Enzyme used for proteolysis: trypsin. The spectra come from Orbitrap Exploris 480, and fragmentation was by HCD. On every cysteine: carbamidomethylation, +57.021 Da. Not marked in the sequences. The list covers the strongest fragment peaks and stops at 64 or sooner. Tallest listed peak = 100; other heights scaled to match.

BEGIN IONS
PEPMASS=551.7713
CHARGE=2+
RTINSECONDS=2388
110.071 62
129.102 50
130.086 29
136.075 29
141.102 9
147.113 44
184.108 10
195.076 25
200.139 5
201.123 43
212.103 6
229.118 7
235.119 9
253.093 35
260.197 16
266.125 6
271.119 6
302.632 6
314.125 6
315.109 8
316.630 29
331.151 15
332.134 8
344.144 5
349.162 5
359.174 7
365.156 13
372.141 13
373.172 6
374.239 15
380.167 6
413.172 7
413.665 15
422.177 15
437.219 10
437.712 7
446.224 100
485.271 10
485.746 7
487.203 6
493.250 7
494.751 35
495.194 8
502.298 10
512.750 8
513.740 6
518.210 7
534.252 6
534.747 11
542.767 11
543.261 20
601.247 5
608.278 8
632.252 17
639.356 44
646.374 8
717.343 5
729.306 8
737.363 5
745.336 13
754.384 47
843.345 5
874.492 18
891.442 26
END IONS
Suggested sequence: NPHDHQNLK - 99%
Modified residues: none
Formula: C46H71N17O15
Mass error: -3.2 ppm
Explained intensity: 73%
Backbone bonds with an ion: 8 of 8
Precursor neutral mass: 1101.528 Da
Order not shown by the fragments: none
Fragment ions: immonium H = 110.071, y1-H2O = 129.102, y1-NH3 = 130.086, y1 = 147.113, a2 = 184.108, b2-NH3 = 195.076, b2 = 212.103, internal-PH = 235.119, internal-HD = 253.093, y2 = 260.197, internal-HQ = 266.125, b3-H2O = 331.151, b3-NH3 = 332.134, b3 = 349.162, b6^2+ = 365.156, y3 = 374.239, internal-HQN = 380.167, b7-H2O^2+ = 413.172, b7-NH3^2+ = 413.665, b7^2+ = 422.177, y7-H2O^2+ = 437.219, y7-NH3^2+ = 437.712, y7^2+ = 446.224, y4-NH3 = 485.271, y8-H2O^2+ = 485.746, internal-PHDH = 487.203, internal-HQNL = 493.250, y8^2+ = 494.751, internal-DHQN = 495.194, y4 = 502.298, internal-HDHQ = 518.210, parent-H2O^2+ = 542.767, parent-NH3^2+ = 543.261, b5 = 601.247, y5 = 639.356, b6 = 729.306, y6-NH3 = 737.363, y6 = 754.384, b7 = 843.345, y7 = 891.442